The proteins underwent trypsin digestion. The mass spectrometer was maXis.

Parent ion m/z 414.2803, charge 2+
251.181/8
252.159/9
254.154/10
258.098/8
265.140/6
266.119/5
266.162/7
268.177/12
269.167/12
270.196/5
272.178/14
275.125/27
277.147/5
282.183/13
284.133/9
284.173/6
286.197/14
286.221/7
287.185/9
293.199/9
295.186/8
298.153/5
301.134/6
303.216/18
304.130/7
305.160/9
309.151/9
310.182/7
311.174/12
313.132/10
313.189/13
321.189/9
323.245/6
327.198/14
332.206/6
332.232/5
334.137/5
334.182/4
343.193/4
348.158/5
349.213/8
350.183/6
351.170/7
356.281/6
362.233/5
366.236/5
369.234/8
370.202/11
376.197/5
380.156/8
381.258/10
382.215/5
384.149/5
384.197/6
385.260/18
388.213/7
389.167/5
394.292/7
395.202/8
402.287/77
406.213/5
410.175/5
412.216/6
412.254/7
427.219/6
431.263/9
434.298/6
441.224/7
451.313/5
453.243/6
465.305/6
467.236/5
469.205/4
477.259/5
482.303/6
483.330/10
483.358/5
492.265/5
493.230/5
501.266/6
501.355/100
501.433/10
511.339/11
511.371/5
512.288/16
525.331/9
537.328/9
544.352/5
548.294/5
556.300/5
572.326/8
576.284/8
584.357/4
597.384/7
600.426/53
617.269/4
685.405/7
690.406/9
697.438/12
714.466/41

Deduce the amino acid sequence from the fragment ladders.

Taking the precursor at m/z 414.2803 with its charge of 2+, we get a neutral mass of 826.546 Da.

With water plus a proton (19.018) as the starting point, the y ladder from the C-terminus reads:
y2 303.216: +284.198 = a gap that could be K + R
y3 402.287: +99.071 = V
y4 501.355: +99.068 = V
y5 600.426: +99.071 = V
y6 714.466: +114.040 = N
Mass difference, last y ion to MH+: 113.09 = L/I

That gives LNVVV[gap 284.198]; these steps do not settle the rest. Each L may be isoleucine.

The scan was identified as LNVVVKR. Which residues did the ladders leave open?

284.198: KR, 284.196 by calculation
Whole peptide: calculated 826.539 Da, measured 826.546.

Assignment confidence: high, 95%
Ions assigned: 251.18 y(4)++, 303.22 y(2), 310.18 b(3)-NH3, 313.19 internal NVV, 327.20 b(3), 385.26 y(3)-NH3, 402.29 y(3), 501.36 y(4), 600.43 y(5), 697.44 y(6)-NH3, 714.47 y(6)